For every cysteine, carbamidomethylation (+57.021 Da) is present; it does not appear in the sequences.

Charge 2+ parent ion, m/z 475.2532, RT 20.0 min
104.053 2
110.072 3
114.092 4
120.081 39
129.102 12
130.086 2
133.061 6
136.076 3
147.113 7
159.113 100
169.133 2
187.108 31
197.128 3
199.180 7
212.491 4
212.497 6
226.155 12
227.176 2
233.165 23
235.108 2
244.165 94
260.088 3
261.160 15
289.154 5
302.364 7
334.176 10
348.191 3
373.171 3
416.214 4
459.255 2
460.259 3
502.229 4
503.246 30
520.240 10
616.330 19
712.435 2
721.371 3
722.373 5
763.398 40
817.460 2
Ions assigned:
120.081 → F immonium
129.102 → y1-H2O
130.086 → y1-NH3
147.113 → y1
159.113 → a2
187.108 → b2
226.155 → y2-H2O
233.165 → int FL-CO
244.165 → y2
260.088 → int SGD
261.160 → int FL
334.176 → b3
348.191 → int FLS
373.171 → int LSGD
416.214 → y4
503.246 → y5
616.330 → y6
763.398 → y7
Candidate: SVFLSGDPK, almost certain
Monoisotopic mass: 948.4916 Da | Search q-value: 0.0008 | Residues the ladder does not order: S1-V2, G6-D7

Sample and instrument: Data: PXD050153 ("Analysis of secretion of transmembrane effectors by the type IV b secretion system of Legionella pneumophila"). Species sampled: Legionella pneumophila. Proteins were cut into peptides with trypsin. Instrument: Q Exactive (fragmentation by HCD).